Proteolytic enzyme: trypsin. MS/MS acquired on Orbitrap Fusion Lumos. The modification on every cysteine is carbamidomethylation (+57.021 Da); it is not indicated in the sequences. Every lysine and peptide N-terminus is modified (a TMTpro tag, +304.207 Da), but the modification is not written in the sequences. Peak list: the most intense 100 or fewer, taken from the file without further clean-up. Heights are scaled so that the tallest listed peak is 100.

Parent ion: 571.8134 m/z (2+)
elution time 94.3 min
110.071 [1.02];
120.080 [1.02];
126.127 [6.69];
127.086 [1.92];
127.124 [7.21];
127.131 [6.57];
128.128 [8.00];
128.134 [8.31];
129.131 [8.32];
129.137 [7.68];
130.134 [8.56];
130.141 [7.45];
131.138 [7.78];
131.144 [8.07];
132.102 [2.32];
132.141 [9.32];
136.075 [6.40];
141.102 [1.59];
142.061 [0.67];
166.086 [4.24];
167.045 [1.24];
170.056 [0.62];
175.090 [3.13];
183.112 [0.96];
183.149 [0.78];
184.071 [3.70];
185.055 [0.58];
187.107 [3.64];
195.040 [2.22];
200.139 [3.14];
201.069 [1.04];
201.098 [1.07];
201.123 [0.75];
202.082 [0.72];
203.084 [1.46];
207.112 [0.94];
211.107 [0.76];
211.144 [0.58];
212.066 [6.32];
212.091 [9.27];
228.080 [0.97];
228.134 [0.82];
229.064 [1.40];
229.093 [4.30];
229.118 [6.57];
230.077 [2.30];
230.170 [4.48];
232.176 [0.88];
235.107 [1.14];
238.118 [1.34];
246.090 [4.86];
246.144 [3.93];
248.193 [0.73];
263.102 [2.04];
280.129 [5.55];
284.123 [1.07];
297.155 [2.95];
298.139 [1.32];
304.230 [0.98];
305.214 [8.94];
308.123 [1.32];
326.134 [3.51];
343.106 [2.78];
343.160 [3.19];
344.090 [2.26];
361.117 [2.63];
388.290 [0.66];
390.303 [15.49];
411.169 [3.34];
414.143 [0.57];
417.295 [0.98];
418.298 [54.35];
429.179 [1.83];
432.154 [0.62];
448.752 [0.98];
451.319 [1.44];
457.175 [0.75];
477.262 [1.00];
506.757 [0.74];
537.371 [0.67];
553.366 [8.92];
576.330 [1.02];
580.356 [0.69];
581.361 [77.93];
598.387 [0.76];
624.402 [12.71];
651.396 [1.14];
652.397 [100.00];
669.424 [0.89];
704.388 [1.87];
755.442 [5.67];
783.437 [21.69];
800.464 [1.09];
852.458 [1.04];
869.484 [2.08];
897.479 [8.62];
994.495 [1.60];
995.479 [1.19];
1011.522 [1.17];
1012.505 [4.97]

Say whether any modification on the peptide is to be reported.
No reportable modification.

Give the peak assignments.
246.144 = y2 +NI; 418.298 = b1 +L; 581.361 = b2 +Y; 652.397 = b3 +A; 783.437 = b4 +M; 897.479 = b5 +N; 1011.522 = b6 +N; 228.134 = y2-H2O; 229.118 = y2-NH3; 343.160 = y3-NH3; 994.495 = b6-NH3; 390.303 = a1; 553.366 = a2; 624.402 = a3; 755.442 = a4; 869.484 = a5; 175.090 = int. AM-CO; 201.098 = int. NN-CO; 203.084 = int. AM; 207.112 = int. YA-CO; 229.093 = int. NN; 235.107 = int. YA; 246.090 = int. MN; 136.075 = Y immonium; 305.214 = tag ion; 126.127 = tag reporter; 127.124 = tag reporter; 127.131 = tag reporter; 128.128 = tag reporter; 128.134 = tag reporter; 129.131 = tag reporter; 129.137 = tag reporter; 130.134 = tag reporter; 130.141 = tag reporter; 131.138 = tag reporter; 131.144 = tag reporter; 132.141 = tag reporter

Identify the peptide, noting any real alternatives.
LYAMNNI (near certain, 99%)